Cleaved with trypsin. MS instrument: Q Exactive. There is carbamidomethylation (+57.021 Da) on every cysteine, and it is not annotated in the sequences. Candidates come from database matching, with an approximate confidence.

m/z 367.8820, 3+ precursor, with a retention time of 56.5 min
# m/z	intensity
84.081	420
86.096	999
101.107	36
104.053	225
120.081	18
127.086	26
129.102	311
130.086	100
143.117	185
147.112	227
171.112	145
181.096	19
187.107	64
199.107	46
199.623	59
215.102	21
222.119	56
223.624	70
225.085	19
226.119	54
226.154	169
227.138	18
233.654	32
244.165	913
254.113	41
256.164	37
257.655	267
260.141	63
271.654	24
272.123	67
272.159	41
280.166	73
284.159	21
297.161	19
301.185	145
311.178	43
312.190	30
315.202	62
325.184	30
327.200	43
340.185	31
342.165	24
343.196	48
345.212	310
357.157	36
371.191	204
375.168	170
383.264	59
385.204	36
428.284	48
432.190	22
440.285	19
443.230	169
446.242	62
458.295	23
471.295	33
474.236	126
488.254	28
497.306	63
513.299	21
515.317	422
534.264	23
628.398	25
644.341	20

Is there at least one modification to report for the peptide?
None to report.

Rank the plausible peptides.
MKDVLGITPK
How sure: firm, 99%

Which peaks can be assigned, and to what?
ion	m/z
immonium K-NH3	84.081
immonium L/I	86.096
immonium K	101.107
immonium M	104.053
y1-H2O	129.102
y1-NH3	130.086
int(LG-CO)	143.117
y1	147.112
int(LG)	171.112
int(TP-H2O)	181.096
int(DV-CO)	187.107
int(TP)	199.107
int(DV)	215.102
y2-H2O	226.154
y2-NH3	227.138
y2	244.165
b2	260.141
int(GIT)	272.159
int(ITP)	312.190
y3-H2O	327.200
int(KDV)	343.196
y3	345.212
b3-H2O	357.157
b3	375.168
int(VLGI)	383.264
int(DVLG)	385.204
y4-H2O	440.285
a4	446.242
y4	458.295
b4	474.236
y5-H2O	497.306
y5	515.317
y6	628.398
b6	644.341

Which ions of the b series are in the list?
b2, b3, b4 and b6.

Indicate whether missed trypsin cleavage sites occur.
Uncut after K2; total 1.

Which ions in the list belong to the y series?
y1, y2, y3, y4, y5 and y6.